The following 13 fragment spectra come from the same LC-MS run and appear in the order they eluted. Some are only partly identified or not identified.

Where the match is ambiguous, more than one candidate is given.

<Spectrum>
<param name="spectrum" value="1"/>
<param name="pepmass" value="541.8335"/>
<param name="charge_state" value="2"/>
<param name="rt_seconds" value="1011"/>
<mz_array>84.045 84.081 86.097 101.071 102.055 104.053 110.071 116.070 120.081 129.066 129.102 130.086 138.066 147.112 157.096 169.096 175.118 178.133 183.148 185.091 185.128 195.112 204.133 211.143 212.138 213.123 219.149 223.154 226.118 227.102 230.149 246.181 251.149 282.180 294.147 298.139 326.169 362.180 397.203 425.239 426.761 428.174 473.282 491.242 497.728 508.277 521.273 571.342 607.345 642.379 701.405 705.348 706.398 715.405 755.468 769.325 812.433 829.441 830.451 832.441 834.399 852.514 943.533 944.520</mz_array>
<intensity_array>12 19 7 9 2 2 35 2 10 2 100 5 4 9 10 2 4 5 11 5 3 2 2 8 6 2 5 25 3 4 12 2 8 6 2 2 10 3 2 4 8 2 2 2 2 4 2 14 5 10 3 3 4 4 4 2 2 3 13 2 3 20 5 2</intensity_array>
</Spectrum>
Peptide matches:
1. TKPLAPEVVK at M+1	0.99
Calculated mass: 1080.6543 Da | Bond coverage: 6 of 9
Peak annotations: 129.102 [y1-H2O], 852.514 [y8], 84.081 [imm K-NH3], 571.342 [y5], 230.149 [b2], 84.045 [imm E-H2O], 642.379 [y6], 326.169 [PEV internal], 147.112 [y1], 426.761 [y8^2], 86.097 [imm L/I], 212.138 [b2-H2O], 282.180 [PLA internal], 607.345 [PLAPEV internal], 130.086 [y1-NH3], 425.239 [PEVV internal], 508.277 [PLAPE internal], 755.468 [y7], 246.181 [y2], 298.139 [APE internal], 102.055 [imm E], 213.123 [b2-NH3]

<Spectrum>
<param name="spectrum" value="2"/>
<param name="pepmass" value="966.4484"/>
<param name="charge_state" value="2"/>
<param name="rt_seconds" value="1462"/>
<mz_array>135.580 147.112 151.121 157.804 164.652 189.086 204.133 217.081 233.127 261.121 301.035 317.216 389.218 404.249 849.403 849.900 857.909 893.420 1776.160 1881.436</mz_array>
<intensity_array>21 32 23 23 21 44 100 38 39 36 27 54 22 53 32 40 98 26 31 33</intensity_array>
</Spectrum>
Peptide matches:
1. SEPYKYREEQGC(cam)SLGK at M+1	0.90
Calculated mass: 1929.8891 Da | Bond coverage: 5 of 15
Peak annotations: 204.133 [y2], 857.909 [y14^2], 317.216 [y3], 404.249 [y4], 189.086 [a2], 849.900 [y14-NH3^2 M+1], 233.127 [PY-CO internal], 217.081 [b2], 261.121 [PY internal], 147.112 [y1], 849.403 [y14-NH3^2], 389.218 [PYK internal]

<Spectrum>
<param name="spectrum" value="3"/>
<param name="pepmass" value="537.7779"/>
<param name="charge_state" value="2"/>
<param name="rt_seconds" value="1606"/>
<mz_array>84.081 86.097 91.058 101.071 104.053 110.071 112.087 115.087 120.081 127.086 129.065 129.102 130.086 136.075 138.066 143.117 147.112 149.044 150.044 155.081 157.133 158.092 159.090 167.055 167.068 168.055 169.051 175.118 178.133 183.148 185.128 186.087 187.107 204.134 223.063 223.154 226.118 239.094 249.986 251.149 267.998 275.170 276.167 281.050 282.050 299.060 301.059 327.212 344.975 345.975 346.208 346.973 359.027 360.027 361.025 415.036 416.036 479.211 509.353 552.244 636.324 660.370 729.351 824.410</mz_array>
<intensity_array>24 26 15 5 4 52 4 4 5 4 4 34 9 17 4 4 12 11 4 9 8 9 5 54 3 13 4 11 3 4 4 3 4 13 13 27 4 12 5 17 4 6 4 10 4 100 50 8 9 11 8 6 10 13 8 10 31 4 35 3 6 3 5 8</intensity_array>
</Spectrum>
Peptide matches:
1. HLSIYDAAGK	0.70
Peak annotations: 110.071 [imm H], 129.102 [y1-H2O], 223.154 [a2], 86.097 [imm L/I], 84.081 [imm K-NH3], 251.149 [b2], 136.075 [imm Y], 204.134 [y2], 147.112 [y1], 130.086 [y1-NH3], 824.410 [y8], 346.208 [y4], 275.170 [y3], 729.351 [b6], 187.107 [y2-NH3], 479.211 [SIYD internal]

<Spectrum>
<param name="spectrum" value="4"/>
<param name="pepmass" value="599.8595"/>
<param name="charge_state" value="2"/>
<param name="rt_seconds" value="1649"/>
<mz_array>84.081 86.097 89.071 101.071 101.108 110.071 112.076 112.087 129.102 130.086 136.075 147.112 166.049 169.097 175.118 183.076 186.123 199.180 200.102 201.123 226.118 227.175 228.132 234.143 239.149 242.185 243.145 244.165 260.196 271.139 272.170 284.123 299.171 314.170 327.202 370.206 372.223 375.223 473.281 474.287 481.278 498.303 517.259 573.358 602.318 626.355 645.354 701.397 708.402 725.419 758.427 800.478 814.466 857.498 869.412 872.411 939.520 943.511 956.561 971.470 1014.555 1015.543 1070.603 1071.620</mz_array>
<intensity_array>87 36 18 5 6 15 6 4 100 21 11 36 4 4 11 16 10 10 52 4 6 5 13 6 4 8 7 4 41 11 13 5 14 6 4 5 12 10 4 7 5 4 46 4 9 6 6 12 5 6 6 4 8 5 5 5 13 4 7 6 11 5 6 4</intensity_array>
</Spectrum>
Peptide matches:
1. KNK(fo)VQVVDLK	0.90
Calculated mass: 1197.7081 Da | Precursor mass error: -3.1 ppm | Bond coverage: 9 of 9
Peak annotations: 129.102 [y1-H2O], 84.081 [imm K-NH3], 260.196 [y2], 86.097 [imm L/I], 147.112 [y1], 130.086 [y1-NH3], 939.520 [b8], 375.223 [y3], 242.185 [y2-H2O], 956.561 [y8], 474.287 [y4], 243.145 [b2], 101.108 [a1], 226.118 [b2-NH3], 626.355 [b5], 1070.603 [y9], 725.419 [b6], 314.170 [VVD internal], 481.278 [b4-NH3], 101.071 [imm Q], 708.402 [b6-NH3], 370.206 [NK(fo)V internal], 573.358 [y5], 800.478 [y7], 498.303 [b4], 327.202 [VQV internal]

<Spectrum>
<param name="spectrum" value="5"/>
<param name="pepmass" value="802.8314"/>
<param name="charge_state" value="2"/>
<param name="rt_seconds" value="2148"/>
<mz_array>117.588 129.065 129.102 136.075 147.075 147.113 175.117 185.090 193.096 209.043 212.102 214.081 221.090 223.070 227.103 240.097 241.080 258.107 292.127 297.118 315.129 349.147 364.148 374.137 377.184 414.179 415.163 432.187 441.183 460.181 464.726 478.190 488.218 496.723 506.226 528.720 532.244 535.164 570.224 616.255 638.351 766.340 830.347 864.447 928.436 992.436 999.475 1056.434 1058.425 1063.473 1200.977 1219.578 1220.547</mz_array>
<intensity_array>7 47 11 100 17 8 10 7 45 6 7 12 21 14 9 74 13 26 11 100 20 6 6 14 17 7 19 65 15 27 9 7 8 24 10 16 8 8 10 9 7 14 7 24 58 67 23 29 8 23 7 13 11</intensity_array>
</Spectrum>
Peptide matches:
1. EQGYAPEM(ox)IEMM(diox)K	0.55
2. EQGYAPEM(ox)IEM(diox)MK	0.35
Positional isomers that this scan does not fully resolve.
Peak annotations (top candidate): 136.075 [imm Y], 297.118 [b3-H2O], 240.097 [b2-H2O], 992.436 [y8-CH4SO], 1056.434 [y8], 460.181 [b4-H2O], 258.107 [b2], 496.723 [y8-CH4SO^2], 1063.473 [y9-CH4SO], 315.129 [b3], 528.720 [y8^2], 441.183 [y3], 374.137 [PEM(ox) internal], 766.340 [y6-CH4SO], 241.080 [b2-NH3], 129.102 [y1-H2O], 292.127 [GYA internal], 570.224 [y4], 147.113 [y1], 478.190 [b4], 830.347 [y6], 349.147 [QGY internal]

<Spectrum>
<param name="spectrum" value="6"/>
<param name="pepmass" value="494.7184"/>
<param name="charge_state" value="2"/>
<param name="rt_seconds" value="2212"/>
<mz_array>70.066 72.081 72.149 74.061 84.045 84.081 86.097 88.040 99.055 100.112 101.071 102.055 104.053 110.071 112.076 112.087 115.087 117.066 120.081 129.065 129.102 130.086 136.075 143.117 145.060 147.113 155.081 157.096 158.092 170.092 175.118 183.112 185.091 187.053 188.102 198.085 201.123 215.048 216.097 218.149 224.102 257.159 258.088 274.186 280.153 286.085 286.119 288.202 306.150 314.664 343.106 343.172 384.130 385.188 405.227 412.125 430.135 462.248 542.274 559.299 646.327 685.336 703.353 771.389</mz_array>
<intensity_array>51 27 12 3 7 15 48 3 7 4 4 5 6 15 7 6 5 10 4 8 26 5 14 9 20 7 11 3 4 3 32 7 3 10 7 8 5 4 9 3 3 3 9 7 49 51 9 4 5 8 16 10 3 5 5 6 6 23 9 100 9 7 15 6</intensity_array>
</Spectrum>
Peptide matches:
1. C(pyrocam)AAGSPGMVR	0.75
Peak annotations: 559.299 [y5], 70.066 [imm P], 286.085 [b3], 280.153 [y5^2], 175.118 [y1], 72.081 [imm V], 462.248 [y4], 145.060 [GS internal], 343.106 [b4], 703.353 [y7], 155.081 [PG internal], 117.066 [GS-CO internal], 187.053 [a2], 343.172 [y7-H2O^2], 286.119 [PGM internal], 646.327 [y6], 542.274 [y5-NH3], 216.097 [AGS internal], 258.088 [a3], 129.065 [AG internal], 198.085 [AGS-H2O internal], 314.664 [y6-H2O^2], 685.336 [y7-H2O], 274.186 [y2], 112.087 [imm R-NH3], 412.125 [b5-H2O], 430.135 [b5], 104.053 [imm M], 405.227 [y3], 385.188 [PGMV internal], 101.071 [AG-CO internal], 215.048 [b2], 158.092 [y1-NH3], 157.096 [SP-CO internal], 185.091 [SP internal], 257.159 [y2-NH3]

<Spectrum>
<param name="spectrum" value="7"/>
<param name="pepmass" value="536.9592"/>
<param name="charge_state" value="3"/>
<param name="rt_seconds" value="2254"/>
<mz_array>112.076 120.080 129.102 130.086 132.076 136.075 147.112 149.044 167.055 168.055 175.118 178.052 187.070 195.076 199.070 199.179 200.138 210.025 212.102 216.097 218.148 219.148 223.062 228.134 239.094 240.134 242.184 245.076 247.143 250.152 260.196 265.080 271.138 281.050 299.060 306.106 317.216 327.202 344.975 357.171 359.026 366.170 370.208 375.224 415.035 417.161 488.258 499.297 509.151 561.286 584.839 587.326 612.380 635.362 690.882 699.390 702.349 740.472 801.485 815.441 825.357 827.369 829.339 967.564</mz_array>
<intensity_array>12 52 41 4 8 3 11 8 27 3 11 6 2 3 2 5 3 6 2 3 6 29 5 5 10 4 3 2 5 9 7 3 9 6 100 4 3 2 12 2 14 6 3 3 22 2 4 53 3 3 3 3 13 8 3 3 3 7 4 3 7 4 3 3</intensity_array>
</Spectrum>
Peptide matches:
1. NPQTGEEIKIPAK(fo)R	0.85
Calculated mass: 1607.8631 Da | Precursor mass error: -4.6 ppm | Bond coverage: 7 of 13
Peak annotations: 499.297 [y4], 612.380 [y5], 175.118 [y1], 250.152 [y4^2], 635.362 [y11^2], 740.472 [y6], 584.839 [y10^2], 699.390 [y12^2], 690.882 [y12-NH3^2], 195.076 [b2-NH3], 212.102 [b2]

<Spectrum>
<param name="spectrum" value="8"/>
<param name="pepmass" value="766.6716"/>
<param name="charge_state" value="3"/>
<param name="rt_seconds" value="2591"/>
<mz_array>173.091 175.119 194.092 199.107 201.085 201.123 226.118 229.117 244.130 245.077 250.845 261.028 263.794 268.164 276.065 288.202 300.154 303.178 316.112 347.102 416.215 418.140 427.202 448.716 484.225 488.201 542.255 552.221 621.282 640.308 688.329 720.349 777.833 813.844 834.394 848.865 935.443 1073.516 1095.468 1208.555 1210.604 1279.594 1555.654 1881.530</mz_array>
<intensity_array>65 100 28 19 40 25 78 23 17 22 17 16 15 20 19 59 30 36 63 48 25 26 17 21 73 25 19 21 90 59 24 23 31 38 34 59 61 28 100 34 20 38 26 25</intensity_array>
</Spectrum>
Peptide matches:
1. ATAEDLAAC(cam)DALC(cam)TNVHGHDR at M+1	0.99
Calculated mass: 2295.9961 Da | Bond coverage: 15 of 20
Peak annotations: 1095.468 [y9], 175.119 [y1], 621.282 [y5], 226.118 [b3-H2O], 484.225 [y4], 173.091 [b2], 316.112 [AED internal], 935.443 [y8], 848.865 [y15^2], 640.308 [y11^2], 347.102 [AC(cam)D internal], 201.085 [AE internal], 1279.594 [y11], 1208.555 [y10], 834.394 [y7], 777.833 [y13^2], 300.154 [DLA internal], 418.140 [AAC(cam)D internal], 201.123 [DL-CO internal], 488.201 [b5], 229.117 [DL internal], 720.349 [y6], 245.077 [ED internal], 276.065 [C(cam)D internal], 427.202 [y3], 244.130 [b3]

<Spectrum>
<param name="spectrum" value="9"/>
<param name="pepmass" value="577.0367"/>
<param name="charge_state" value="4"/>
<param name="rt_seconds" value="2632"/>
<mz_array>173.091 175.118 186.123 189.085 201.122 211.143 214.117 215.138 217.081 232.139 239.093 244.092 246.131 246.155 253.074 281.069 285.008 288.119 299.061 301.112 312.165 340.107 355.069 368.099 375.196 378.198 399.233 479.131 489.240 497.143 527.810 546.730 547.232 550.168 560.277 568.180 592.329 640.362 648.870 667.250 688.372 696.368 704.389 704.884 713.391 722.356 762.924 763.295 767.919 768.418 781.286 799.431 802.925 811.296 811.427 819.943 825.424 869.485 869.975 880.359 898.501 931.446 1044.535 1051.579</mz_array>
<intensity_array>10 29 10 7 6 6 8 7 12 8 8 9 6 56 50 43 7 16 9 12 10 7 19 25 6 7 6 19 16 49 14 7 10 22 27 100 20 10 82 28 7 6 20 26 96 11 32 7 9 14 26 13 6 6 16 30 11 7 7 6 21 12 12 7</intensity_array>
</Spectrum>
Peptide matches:
1. C(pyrocam)HSEAVNVELERPLKANEAR	0.75
Peak annotations: 568.180 [b5], 713.391 [y12^2], 648.870 [y11^2], 246.155 [y2], 253.074 [a2], 497.143 [b4], 281.069 [b2], 762.924 [y13^2], 819.943 [y14^2], 175.118 [y1], 667.250 [b6], 560.277 [y5], 704.884 [y12-NH3^2], 781.286 [b7], 368.099 [b3], 550.168 [b5-H2O], 898.501 [y8], 704.389 [y12-H2O^2], 592.329 [y10^2], 479.131 [b4-H2O], 811.427 [y14-NH3^2], 288.119 [SEA internal], 489.240 [y4], 527.810 [y9^2], 217.081 [SE internal], 640.362 [y11-NH3^2], 186.123 [VN-CO internal], 244.092 [NE internal], 214.117 [VN internal], 688.372 [y6], 869.485 [y15^2], 189.085 [SE-CO internal], 340.107 [a3], 375.196 [y3], 880.359 [b8], 211.143 [PL internal], 399.233 [LER internal]

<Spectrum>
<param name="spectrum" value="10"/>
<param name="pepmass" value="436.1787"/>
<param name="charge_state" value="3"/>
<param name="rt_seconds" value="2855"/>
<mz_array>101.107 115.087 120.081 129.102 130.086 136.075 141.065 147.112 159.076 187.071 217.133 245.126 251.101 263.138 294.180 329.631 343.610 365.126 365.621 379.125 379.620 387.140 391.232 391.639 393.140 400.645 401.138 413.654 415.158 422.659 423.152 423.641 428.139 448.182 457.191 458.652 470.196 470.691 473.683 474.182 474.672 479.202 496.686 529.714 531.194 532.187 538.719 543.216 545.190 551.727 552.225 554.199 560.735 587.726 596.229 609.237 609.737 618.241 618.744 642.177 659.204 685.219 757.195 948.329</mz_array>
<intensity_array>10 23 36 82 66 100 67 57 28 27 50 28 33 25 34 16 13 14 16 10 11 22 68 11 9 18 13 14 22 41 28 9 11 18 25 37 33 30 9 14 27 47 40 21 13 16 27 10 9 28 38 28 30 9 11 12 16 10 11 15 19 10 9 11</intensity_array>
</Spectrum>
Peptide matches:
1. ADYPNTTDPFK, carrying a calcium ion in place of two protons (+37.947 Da) at an undetermined site	0.90
Peak annotations: 136.075 [imm Y], 129.102 [y1-H2O], 391.232 [y3], 130.086 [y1-NH3], 147.112 [y1], 217.133 [PF-CO internal], 479.202 [y8^2], 552.225 [y9-NH3^2], 120.081 [imm F], 294.180 [y2], 470.196 [y8-H2O^2], 470.691 [y8-NH3^2], 560.735 [y9^2], 551.727 [y9-H2O^2], 159.076 [a2], 245.126 [PF internal], 187.071 [b2], 609.737 [y10-NH3^2], 609.237 [y10-H2O^2], 618.744 [y10^2 M+1], 618.241 [y10^2], 101.107 [imm K], 543.216 [b5-H2O]

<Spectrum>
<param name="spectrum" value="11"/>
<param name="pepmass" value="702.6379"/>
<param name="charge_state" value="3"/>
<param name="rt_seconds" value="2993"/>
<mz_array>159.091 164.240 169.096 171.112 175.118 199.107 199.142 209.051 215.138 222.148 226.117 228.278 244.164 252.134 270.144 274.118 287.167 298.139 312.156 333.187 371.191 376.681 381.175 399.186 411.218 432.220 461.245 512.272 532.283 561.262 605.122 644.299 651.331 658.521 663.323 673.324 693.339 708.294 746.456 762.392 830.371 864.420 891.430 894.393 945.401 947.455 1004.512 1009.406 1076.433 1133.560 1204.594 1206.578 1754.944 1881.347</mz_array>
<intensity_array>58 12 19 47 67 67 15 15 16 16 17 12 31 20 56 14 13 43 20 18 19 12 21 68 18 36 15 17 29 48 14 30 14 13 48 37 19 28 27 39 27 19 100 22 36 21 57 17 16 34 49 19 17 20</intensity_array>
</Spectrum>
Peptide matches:
1. LGEVHEGAATMDWM(ox)EQER at M+1	0.90
Calculated mass: 2103.8990 Da | Bond coverage: 8 of 17
Peak annotations: 175.118 [y1], 159.091 [imm W], 561.262 [y4], 171.112 [b2], 432.220 [y3], 945.401 [y7-CH4SO], 644.299 [y5-CH4SO], 708.294 [y5], 894.393 [y6], 947.455 [b10-H2O], 864.420 [b9], 1009.406 [y7]

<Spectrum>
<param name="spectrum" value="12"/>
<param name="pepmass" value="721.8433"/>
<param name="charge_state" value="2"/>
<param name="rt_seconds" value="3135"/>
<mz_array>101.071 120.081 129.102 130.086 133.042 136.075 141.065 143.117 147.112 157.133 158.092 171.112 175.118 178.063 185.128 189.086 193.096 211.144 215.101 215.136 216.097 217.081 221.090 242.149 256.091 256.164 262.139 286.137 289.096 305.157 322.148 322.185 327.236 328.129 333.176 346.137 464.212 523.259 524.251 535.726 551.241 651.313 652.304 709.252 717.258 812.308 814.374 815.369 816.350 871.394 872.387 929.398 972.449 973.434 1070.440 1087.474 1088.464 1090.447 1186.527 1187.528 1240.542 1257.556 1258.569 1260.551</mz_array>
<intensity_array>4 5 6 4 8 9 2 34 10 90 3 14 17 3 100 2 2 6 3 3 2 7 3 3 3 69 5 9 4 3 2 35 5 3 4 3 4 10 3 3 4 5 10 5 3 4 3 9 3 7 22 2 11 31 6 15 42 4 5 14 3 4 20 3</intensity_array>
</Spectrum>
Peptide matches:
1. AIAVDTGYQSN(deam)FR	0.50
2. AIAVDTGYQ(deam)SNFR	0.45
Positional isomers that this scan does not fully resolve.
Peak annotations (top candidate): 185.128 [b2], 157.133 [a2], 256.164 [b3], 1088.464 [y9], 322.185 [y2], 143.117 [AV-CO internal], 973.434 [y8], 872.387 [y7], 1258.569 [y11], 175.118 [y1], 171.112 [AV internal], 1187.528 [y10], 652.304 [y5], 286.137 [AVD internal], 815.369 [y6], 136.075 [imm Y], 217.081 [DT internal], 1070.440 [y9-H2O], 120.081 [imm F], 101.071 [imm Q], 1240.542 [y11-H2O], 158.092 [y1-NH3], 215.101 [VD internal], 524.251 [y4], 221.090 [GY internal], 305.157 [y2-NH3], 535.726 [y9-H2O^2], 189.086 [DT-CO internal], 193.096 [GY-CO internal], 216.097 [QS internal]

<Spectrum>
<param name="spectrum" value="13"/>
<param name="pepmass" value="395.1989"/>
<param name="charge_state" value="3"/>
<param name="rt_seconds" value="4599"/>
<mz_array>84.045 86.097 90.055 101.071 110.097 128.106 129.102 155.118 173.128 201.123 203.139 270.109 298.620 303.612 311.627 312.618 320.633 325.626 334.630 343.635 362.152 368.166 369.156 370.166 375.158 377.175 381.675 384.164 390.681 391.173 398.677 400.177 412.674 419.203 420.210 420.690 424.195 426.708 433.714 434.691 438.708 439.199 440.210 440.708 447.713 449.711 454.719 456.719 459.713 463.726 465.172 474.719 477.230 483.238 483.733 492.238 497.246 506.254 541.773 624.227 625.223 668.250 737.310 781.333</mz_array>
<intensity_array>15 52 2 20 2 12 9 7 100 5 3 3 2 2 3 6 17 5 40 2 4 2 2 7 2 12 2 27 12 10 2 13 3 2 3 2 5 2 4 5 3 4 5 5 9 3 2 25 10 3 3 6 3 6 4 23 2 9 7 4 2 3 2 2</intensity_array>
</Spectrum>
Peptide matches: not identified

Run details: The material is from Nitrospira moscoviensis. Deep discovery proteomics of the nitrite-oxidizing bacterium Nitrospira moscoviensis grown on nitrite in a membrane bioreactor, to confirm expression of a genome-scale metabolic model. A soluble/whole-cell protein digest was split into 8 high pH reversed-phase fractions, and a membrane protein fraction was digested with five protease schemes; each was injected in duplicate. Proteins were subjected to digestion with trypsin. MS instrument: Q Exactive.